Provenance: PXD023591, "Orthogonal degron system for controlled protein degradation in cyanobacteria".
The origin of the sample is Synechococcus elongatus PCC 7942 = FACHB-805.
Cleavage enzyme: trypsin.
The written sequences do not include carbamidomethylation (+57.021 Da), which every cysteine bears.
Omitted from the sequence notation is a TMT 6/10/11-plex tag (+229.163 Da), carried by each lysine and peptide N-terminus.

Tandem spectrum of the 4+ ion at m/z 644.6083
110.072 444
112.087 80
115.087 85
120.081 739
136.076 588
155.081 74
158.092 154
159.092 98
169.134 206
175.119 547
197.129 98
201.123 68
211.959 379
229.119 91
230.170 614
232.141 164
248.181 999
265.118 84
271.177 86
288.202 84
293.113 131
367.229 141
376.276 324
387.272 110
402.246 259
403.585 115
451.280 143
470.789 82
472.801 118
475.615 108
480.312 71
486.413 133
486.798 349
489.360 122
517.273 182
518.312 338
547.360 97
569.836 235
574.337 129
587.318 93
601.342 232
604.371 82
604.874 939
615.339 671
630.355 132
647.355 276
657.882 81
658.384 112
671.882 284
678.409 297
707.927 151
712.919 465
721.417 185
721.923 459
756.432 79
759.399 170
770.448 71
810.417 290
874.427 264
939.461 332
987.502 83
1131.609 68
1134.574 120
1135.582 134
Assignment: AKENAPCIVFIDEIDAVGR
P(correct): 0.99
Modified residues: only the fixed ones
Calculated mass: 2574.3882 Da
Precursor error: +6.2 ppm
Share of listed intensity explained: 35%
From protein: ATP-dependent zinc metalloprotease FtsH (ftsH, Q31PP7)
Position in protein: 262-280
Measured neutral mass: 2574.404 Da
Stretches of unproven order: A1-N4, P6-C7, F10-I11, A16-V17
Ion assignments:
110.072 444 ?
112.087 80 R-NH3 immonium
115.087 85 ?
120.081 739 F immonium
136.076 588 ?
155.081 74 ?
158.092 154 y1-NH3
159.092 98 ?
169.134 206 ?
175.119 547 y1
197.129 98 ?
201.123 68 ?
211.959 379 ?
229.119 91 ?
230.170 614 cleaved tag
232.141 164 y2
248.181 999 ?
265.118 84 ?
271.177 86 ?
288.202 84 ?
293.113 131 ?
367.229 141 ?
376.276 324 ?
387.272 110 ?
402.246 259 y4
403.585 115 ?
451.280 143 b4²⁺
470.789 82 ?
472.801 118 ?
475.615 108 ?
480.312 71 ?
486.413 133 ?
486.798 349 b5²⁺
489.360 122 ?
517.273 182 y5
518.312 338 ?
547.360 97 ?
569.836 235 ?
574.337 129 ?
587.318 93 ?
601.342 232 ?
604.371 82 ?
604.874 939 ?
615.339 671 b7²⁺
630.355 132 y6
647.355 276 ?
657.882 81 ?
658.384 112 ?
671.882 284 b8²⁺
678.409 297 ?
707.927 151 ?
712.919 465 ?
721.417 185 b9²⁺
721.923 459 ?
756.432 79 ?
759.399 170 y7
770.448 71 ?
810.417 290 ?
874.427 264 y8
939.461 332 ?
987.502 83 ?
1131.609 68 ?
1134.574 120 y10
1135.582 134 y10 isotope